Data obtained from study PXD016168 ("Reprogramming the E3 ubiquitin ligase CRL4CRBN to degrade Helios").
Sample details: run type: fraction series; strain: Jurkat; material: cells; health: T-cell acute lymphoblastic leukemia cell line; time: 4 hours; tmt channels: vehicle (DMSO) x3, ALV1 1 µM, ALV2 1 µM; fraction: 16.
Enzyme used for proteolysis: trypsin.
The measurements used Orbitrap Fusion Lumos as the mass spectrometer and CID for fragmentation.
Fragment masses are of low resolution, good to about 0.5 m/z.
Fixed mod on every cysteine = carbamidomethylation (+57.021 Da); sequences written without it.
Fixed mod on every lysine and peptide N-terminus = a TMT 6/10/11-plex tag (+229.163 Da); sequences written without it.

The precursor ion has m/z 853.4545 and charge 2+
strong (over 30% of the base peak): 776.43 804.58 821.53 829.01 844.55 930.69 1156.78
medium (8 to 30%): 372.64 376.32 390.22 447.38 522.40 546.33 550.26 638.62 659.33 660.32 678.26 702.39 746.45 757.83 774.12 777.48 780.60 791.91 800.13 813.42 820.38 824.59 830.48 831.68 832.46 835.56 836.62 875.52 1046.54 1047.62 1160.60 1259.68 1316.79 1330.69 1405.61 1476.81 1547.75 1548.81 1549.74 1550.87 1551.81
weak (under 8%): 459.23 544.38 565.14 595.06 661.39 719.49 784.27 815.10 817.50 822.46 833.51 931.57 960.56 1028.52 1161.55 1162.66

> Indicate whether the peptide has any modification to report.
Modifications to report: none.

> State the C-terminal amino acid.
That is lysine (K).

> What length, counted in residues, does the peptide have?
Number of residues: 11.

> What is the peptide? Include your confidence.
CCPEPSTVVAK
Posterior probability: 99%
Also possible: -

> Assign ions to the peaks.
1156.78 y9 | 776.43 b4 | 930.69 y7 | 844.55 prec-H2O++ | 376.32 y1 | 1316.79 y10 | 1330.69 b10 | 1259.68 b9 | 522.40 a2 | 447.38 y2 | 546.33 y3 | 550.26 b2 | 1160.60 b8 | 746.45 y5 | 777.48 b4 isotope | 390.22 b1 | 1161.55 b8 isotope | 960.56 b6 | 931.57 y7 isotope

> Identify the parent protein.
Ribonuclease P protein subunit p40 (RPP40, O75818), residues 265 to 275.

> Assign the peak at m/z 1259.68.
For m/z 1259.68, the assignment is b9: the first 9 residues (CCPEPSTVV), charge 1+.

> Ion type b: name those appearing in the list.
b1, b2, b4, b6, b8, b9 and b10.